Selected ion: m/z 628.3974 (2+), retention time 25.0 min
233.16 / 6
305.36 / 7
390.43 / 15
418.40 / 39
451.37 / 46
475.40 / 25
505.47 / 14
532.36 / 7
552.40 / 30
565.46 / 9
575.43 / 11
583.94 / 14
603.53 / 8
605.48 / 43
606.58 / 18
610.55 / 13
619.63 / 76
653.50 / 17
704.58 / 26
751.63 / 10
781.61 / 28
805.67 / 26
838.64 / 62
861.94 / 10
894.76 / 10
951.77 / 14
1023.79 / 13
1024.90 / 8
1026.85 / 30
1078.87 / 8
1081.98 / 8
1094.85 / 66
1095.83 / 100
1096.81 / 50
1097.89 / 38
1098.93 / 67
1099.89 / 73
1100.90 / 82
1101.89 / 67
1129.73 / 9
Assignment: [+304.2071]-GLGATTK[+304.2071] (good); else [+304.2071]-LGGATTK[+304.2071] (speculative)
Two adjacent residues could be the other way round.
Modifications: a TMTpro tag on the N-terminus and a TMTpro tag on K7
Chemical formula: C43[13C]14H100N10[15N]4O16
Calculated mass: 1254.7793 Da
Precursor mass error: +0.8 ppm
From protein: Kinesin-like protein KIFC1 (KIFC1, Q9BW19)
Residues: 55-61
Organism: Homo sapiens
Observed mass: 1254.780 Da
Residues whose order the peaks leave open: none
Fragment matches for the first candidate:
451.37 y1
475.40 b2
532.36 b3
552.40 y2
575.43 a4
603.53 b4
619.63 parent-H2O++
653.50 y3
704.58 b5
781.61 y5
805.67 b6
894.76 y6

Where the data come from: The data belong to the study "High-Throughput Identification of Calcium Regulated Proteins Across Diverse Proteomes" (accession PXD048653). Sample: Homo sapiens. Experimental condition: strain: HEK293T; material: cell lysate, soluble fraction after heating; treatment: thermal gradient 42-62 °C (PISA). Protein cleavage by trypsin. Spectra from Orbitrap Eclipse, fragmentation method CID. Fragment tolerance: 0.5 m/z.